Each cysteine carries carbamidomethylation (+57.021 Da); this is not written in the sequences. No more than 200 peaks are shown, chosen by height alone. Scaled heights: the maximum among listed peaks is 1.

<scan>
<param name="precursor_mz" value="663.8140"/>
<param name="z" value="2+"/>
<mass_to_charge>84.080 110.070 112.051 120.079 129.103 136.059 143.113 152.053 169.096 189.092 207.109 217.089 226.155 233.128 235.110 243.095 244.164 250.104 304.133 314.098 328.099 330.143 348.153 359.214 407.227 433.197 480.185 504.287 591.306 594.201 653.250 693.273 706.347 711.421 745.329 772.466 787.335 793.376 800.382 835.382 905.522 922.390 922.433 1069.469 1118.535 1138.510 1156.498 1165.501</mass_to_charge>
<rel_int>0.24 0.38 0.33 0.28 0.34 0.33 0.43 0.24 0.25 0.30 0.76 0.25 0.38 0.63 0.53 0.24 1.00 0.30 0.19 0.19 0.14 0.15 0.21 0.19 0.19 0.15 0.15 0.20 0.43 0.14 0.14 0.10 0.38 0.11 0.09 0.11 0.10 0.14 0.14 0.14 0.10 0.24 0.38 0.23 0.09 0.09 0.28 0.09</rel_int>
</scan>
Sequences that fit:
1. AVSFSEDSPYPK: very high, 99%
Modifications: none | Mass error: -0.4 ppm | Bond coverage: 9 of 11 | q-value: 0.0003 | From protein: Acetoin:2,6-dichlorophenolindophenol oxidoreductase subunit alpha (acoA, O31404) | Protein positions: 305-316 | Species: Bacillus subtilis | Neutral mass: 1325.613 Da | Order taken from the database: A1-V2, P11-K12
Ion assignments:
y2: 244.164
y5: 591.306
y8: 922.433
y2-H2O: 226.155
y6: 706.347
y1-H2O: 129.103
imm(F): 120.079
y10: 1156.498
imm(K-NH3): 84.080
y9: 1069.469
int(SPY): 348.153
y4: 504.287
y3: 407.227
int(SPY-H2O): 330.143
y7: 835.382
y10-H2O: 1138.510

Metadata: The sample is from Bacillus subtilis. Digestion: trypsin. MS/MS acquired on TripleTOF 5600.